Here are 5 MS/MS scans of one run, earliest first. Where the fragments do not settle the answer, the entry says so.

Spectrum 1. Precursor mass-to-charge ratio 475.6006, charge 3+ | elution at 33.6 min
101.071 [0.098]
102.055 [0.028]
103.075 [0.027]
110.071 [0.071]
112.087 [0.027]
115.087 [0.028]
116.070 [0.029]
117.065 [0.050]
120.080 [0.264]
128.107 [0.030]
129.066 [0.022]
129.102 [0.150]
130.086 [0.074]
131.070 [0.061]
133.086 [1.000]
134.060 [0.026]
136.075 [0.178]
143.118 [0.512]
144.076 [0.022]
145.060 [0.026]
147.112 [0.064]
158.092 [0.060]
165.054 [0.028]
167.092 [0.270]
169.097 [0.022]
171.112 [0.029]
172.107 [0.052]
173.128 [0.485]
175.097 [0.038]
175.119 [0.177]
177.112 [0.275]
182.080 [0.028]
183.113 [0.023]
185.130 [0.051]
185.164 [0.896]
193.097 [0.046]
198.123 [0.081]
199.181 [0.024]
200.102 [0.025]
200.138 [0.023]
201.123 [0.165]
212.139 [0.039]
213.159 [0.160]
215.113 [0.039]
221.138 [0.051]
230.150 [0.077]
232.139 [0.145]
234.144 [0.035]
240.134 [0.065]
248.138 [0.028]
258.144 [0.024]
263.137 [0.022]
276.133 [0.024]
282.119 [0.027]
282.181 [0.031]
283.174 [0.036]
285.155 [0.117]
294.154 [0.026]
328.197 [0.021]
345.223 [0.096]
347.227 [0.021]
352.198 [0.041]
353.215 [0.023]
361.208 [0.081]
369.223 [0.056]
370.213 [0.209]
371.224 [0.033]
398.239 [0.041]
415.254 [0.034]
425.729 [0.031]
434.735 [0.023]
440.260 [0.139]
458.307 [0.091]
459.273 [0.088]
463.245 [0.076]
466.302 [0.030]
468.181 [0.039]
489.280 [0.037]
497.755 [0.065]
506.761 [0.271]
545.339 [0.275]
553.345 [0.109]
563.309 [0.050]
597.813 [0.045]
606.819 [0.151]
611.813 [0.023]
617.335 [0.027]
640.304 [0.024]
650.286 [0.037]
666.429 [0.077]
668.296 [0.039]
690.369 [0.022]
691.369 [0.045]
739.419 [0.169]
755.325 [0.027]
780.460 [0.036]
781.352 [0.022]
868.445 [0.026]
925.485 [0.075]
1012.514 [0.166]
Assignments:
ion	m/z
E immonium	102.055
H immonium	110.071
R-NH3 immonium	112.087
y1-NH3	158.092
y1	175.119
a2	185.164
b2	213.159
y2-NH3	215.113
y2	232.139
int(LSG-H2O)	240.134
int(LSG)	258.144
b3-H2O	282.181
y3-NH3	328.197
y3	345.223
y6-H2O²⁺	361.208
y6²⁺	370.213
y7-H2O²⁺	425.729
y7²⁺	434.735
y4	458.307
y8²⁺	463.245
int(SGEH[Carbamidomethyl])	468.181
y9-H2O²⁺	497.755
y9²⁺	506.761
y5	545.339
y11-H2O²⁺	597.813
y11²⁺	606.819
y6	739.419
y8	925.485
y9	1012.514
Plausible peptides: {"VISLSGEH[Carbamidomethyl]SIIGR": 0.90}
Bond coverage: 10 of 12

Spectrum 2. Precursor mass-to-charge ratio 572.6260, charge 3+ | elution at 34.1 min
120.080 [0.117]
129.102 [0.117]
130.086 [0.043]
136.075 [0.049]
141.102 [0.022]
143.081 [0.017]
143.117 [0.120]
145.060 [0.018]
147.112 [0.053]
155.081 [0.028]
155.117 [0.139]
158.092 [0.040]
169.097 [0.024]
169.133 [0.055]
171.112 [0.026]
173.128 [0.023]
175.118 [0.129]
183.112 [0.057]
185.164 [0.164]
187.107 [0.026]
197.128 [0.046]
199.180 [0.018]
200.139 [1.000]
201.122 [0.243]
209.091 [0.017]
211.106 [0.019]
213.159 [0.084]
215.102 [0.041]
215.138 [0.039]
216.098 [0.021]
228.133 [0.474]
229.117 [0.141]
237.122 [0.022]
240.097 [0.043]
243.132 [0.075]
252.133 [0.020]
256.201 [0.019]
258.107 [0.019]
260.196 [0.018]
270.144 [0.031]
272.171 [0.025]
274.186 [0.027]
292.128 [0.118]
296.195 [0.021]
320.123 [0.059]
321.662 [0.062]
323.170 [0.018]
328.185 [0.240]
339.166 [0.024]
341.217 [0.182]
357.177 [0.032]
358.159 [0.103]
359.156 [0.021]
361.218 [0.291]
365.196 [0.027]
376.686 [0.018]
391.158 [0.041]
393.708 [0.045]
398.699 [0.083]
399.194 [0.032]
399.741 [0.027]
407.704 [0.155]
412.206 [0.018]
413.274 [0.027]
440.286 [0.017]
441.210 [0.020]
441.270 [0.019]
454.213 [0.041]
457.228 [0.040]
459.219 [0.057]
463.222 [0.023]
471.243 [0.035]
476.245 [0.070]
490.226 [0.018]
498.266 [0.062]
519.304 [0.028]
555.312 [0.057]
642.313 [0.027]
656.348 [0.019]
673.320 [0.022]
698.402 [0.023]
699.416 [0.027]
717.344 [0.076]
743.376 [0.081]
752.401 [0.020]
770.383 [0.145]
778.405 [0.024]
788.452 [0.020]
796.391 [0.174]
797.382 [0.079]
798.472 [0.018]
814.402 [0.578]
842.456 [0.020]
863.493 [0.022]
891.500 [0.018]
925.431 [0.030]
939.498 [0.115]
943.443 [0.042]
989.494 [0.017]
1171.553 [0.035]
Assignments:
ion	m/z
F immonium	120.080
a1	145.060
y1-NH3	158.092
y1	175.118
a2	292.128
b2	320.123
b3	391.158
b4	490.226
y6	656.348
y7	743.376
y8	842.456
y9	939.498
Plausible peptides: {"[Carbamidomethyl]-DFAVSTVPVSGSSHLR": 0.30}

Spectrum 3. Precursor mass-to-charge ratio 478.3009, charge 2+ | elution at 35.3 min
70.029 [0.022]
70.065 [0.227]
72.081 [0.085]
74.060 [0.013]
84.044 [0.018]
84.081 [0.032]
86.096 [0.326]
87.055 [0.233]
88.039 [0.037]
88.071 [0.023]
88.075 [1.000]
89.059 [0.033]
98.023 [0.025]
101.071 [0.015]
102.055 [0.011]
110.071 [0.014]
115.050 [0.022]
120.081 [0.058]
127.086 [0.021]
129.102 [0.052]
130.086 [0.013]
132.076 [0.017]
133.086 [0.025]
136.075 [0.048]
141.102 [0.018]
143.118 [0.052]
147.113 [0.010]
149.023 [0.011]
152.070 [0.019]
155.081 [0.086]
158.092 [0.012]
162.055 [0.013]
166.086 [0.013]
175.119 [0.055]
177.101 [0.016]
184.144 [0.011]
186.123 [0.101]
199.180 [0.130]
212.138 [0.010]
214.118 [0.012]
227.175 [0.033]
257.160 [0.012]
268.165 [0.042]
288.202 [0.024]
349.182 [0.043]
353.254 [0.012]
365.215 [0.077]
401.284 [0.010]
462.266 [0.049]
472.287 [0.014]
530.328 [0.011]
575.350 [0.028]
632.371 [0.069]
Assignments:
ion	m/z
P immonium	70.065
L/I immonium	86.096
y1-NH3	158.092
y1	175.119
a2	199.180
b2	227.175
int(LPG)	268.165
y3	349.182
y7²⁺	365.215
y4	462.266
y5	575.350
y6	632.371
Plausible peptides: {"ILPGLISSR": 0.90}
Bond coverage: 6 of 8

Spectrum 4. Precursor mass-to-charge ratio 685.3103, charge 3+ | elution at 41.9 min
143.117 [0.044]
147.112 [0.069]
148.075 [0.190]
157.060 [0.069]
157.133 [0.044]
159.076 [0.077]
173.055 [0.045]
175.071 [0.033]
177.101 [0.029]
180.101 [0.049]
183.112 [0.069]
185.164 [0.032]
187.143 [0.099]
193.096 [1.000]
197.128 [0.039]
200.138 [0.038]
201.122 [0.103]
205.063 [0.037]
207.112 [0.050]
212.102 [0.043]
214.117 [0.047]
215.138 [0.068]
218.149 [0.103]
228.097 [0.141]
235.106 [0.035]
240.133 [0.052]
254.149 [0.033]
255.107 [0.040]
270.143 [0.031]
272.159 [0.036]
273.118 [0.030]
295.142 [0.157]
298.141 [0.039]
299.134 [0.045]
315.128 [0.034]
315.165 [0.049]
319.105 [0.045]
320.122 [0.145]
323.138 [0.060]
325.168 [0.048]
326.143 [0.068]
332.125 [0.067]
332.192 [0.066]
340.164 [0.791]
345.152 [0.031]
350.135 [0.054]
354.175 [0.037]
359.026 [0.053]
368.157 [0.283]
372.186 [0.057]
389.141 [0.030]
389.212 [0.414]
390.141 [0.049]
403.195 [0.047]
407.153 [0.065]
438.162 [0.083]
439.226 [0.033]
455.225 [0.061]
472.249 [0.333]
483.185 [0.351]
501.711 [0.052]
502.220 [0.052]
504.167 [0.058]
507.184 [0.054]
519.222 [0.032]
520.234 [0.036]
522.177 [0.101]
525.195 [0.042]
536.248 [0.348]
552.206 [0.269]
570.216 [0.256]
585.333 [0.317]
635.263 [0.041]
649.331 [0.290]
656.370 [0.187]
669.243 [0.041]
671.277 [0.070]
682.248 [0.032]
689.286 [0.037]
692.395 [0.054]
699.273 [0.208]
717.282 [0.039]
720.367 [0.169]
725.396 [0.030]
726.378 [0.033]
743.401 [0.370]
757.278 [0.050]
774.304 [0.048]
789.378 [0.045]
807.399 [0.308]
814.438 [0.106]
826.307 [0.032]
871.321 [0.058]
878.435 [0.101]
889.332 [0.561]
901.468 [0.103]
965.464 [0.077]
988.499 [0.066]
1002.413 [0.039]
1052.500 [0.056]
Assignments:
ion	m/z
y1	147.112
int(SS-H2O)	157.060
int(SA)	159.076
int(GD)	173.055
int(SS)	175.071
a1	193.096
y2-H2O	200.138
y2-NH3	201.122
int(M[Oxidation]G)	205.063
int(SF-CO)	207.112
y2	218.149
int(SF)	235.106
int(SAI-H2O)	254.149
int(SAI)	272.159
y3-NH3	315.165
int(M[Oxidation]GN)	319.105
int(FGD)	320.122
y6²⁺	325.168
int(FDS-H2O)	332.125
y3	332.192
a2	340.164
int(FDS)	350.135
b2	368.157
y4-NH3	372.186
y4	389.212
int(M[Oxidation]GNA)	390.141
int(DSFG)	407.153
y5-CH4SO	472.249
b3	483.185
y5-NH3	519.222
y5	536.248
b4-H2O	552.206
b4	570.216
y6-CH4SO	585.333
y6	649.331
y7-CH4SO	656.370
a5	689.286
b5-H2O	699.273
b5	717.282
y7	720.367
y8-CH4SO	743.401
b6	774.304
y8	807.399
y9-CH4SO	814.438
b7-H2O	871.321
y9	878.435
b7	889.332
y10-CH4SO	901.468
y10	965.464
y11-CH4SO	988.499
b8	1002.413
y11	1052.500
Plausible peptides: {"[Carbamidomethyl]-YFDSFGDLSSASAIM[Oxidation]GNAK": 0.75}

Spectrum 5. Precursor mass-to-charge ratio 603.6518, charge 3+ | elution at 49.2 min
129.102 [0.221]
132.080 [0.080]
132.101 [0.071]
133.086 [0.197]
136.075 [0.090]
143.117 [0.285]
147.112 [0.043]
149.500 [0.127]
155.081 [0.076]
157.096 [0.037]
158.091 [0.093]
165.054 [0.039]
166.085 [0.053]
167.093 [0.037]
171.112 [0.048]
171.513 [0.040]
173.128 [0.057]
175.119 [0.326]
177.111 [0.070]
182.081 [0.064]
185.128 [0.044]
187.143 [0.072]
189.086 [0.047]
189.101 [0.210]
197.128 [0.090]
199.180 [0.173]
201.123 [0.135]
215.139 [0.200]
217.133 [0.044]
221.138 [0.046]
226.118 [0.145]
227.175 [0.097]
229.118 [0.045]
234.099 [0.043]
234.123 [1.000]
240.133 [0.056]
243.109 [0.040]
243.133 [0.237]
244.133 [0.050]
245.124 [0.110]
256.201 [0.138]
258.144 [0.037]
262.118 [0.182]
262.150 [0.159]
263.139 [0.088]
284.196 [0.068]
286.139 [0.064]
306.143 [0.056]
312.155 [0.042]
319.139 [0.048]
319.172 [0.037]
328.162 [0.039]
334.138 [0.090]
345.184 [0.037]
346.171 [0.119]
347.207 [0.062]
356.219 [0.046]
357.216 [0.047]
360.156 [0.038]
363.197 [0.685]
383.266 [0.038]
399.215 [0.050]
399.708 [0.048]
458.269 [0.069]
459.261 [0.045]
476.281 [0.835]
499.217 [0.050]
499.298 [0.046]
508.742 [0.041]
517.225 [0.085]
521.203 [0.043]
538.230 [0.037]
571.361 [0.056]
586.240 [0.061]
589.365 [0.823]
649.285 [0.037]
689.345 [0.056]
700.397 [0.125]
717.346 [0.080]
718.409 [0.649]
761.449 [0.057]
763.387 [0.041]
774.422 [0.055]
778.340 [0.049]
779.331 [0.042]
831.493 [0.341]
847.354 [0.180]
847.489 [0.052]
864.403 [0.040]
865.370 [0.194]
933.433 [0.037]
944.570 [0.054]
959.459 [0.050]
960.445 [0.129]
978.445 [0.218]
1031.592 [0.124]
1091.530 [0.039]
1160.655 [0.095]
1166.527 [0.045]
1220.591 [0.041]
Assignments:
ion	m/z
y1-NH3	158.091
int(SI-CO)	173.128
y1	175.119
int(IT-CO)	187.143
int(TS)	189.086
int(IT-H2O)	197.128
int(IL-CO)	199.180
int(SI)	201.123
int(IT)	215.139
int(IL)	227.175
a2	234.123
int(KE-H2O)	240.133
int(LE)	243.133
y2-NH3	245.124
int(KE)	258.144
b2	262.118
y2	262.150
b3	319.139
y3-H2O	345.184
y3-NH3	346.171
int(ILE)	356.219
y3	363.197
y4-H2O	458.269
y4-NH3	459.261
y4	476.281
b5	521.203
y5-H2O	571.361
y5	589.365
b6	649.285
y6-H2O	700.397
y6	718.409
y14²⁺	774.422
b7	778.340
y7	831.493
b8-H2O	847.354
b8	865.370
y8	944.570
b9-H2O	960.445
b9	978.445
y9	1031.592
b10	1091.530
y10	1160.655
b11	1220.591
Plausible peptides: {"[Carbamidomethyl]-GFGSDKESILELITSR": 0.70}

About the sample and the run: Runs compare knockout and wild-type samples across two acquisition batches. The later batch pairs liver and lung samples from individual knockout and wild-type animals; the earlier batch splits samples into H and L groups. The sample: genotype: wild type. Digest: trypsin. Fragmentation | HCD.